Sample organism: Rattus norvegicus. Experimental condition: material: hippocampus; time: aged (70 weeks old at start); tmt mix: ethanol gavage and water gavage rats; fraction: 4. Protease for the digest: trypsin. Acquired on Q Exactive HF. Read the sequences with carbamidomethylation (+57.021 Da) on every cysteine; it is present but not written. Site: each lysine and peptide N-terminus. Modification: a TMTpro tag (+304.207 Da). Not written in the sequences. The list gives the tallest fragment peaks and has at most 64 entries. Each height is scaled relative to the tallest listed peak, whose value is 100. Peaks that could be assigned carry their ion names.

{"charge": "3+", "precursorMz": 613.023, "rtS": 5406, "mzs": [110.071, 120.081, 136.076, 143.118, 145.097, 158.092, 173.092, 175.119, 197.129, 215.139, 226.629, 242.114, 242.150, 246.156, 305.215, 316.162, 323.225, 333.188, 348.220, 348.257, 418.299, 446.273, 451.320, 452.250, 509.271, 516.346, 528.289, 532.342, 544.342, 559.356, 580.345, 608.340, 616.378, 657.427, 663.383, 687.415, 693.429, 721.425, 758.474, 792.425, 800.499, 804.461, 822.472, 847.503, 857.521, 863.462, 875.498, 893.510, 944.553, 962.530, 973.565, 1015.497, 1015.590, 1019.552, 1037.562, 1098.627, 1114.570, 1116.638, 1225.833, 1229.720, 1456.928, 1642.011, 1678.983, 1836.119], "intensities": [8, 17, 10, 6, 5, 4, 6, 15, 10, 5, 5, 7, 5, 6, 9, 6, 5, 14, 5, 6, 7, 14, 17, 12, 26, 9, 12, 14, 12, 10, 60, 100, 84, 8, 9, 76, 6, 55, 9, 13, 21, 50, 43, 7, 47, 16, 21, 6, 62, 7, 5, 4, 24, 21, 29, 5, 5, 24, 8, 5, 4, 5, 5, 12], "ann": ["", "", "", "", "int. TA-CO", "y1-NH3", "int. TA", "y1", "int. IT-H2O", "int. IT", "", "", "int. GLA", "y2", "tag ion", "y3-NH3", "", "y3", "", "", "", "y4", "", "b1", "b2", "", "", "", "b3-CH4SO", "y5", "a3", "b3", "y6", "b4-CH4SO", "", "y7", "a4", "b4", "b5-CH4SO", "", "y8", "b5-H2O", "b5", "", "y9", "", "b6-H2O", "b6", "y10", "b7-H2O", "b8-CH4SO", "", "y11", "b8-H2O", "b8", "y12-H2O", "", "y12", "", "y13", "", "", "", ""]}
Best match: M[Oxidation]GVITASGLAGLLSAR (firm)
Mods: oxidation on M1; Molecular formula: C73[13C]7H142N20[15N]2O24S; Monoisotopic mass: 1836.0464 Da; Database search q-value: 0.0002